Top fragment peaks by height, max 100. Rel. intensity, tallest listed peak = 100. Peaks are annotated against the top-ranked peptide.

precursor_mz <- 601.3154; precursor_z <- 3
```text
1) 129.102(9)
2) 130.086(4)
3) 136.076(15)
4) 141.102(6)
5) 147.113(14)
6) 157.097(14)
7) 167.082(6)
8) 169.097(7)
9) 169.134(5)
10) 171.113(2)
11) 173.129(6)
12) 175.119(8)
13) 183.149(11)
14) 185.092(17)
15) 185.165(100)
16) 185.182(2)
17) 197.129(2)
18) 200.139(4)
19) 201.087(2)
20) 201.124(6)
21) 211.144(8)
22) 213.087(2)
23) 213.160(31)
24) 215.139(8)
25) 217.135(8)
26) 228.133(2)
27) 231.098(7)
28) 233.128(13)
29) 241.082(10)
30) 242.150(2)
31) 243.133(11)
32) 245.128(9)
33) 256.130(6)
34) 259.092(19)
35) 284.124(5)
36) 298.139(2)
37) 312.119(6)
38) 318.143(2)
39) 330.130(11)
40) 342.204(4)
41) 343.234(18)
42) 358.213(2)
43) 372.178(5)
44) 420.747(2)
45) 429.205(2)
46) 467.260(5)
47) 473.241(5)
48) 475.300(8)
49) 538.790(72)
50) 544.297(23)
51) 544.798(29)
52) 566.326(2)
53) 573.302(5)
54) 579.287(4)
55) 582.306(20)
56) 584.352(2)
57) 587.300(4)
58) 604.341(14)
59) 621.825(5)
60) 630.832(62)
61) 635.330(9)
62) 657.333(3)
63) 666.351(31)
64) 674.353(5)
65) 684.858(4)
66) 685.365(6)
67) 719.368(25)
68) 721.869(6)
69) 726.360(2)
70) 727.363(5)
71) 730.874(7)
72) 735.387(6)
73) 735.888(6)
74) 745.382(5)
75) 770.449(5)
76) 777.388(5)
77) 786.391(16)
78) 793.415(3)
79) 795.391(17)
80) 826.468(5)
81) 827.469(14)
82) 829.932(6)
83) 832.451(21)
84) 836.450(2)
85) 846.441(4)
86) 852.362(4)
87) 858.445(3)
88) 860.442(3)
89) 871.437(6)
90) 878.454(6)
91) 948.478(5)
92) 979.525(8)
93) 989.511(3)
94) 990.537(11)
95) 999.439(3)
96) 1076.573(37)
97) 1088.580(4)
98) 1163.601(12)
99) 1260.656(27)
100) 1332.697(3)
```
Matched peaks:
a2	185.165
y9++	538.790
y11++	630.832
y9	1076.573
y12++	666.351
b2	213.160
y11	1260.656
y6	719.368
y7	832.451
y10++	582.306
EE internal	259.092
y14++	795.391
PS internal	185.092
y14-H2O++	786.391
y5	604.341
PS-CO internal	157.097
y1	147.113
y10	1163.601
IE internal	243.133
EEA internal	330.130
EE-H2O internal	241.082
PF internal	245.128
y1-H2O	129.102
y8	979.525
y4	475.300
PF-CO internal	217.135
IE-CO internal	215.139
AP internal	169.097
EE-CO internal	231.098
y13++	730.874
y13-H2O++	721.869
EEA-H2O internal	312.119
AP-CO internal	141.102
APS internal	256.130
PS-H2O internal	167.082
y10-H2O++	573.302
y11-H2O++	621.825
PFLD internal	473.241
IEE internal	372.178
y1-NH3	130.086
b3	342.204
b7	726.360
EAP internal	298.139
PFL internal	358.213
EA internal	201.087
Putative peptide: VIEEAPSPFLDEATRK (0.99)
Chemical formula: C80H128N20O27; Calculated mass: 1800.9258 Da; Cleavages seen: 12 of 15; Stretches of unproven order: V1-I2, A13-R15

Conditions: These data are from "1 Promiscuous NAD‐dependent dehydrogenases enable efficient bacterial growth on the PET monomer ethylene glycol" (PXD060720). The analysed material came from Paracoccus denitrificans SD1. Sample details: material: cells. Protease used: trypsin. Fragmentation: HCD; instrument: Orbitrap Exploris 480.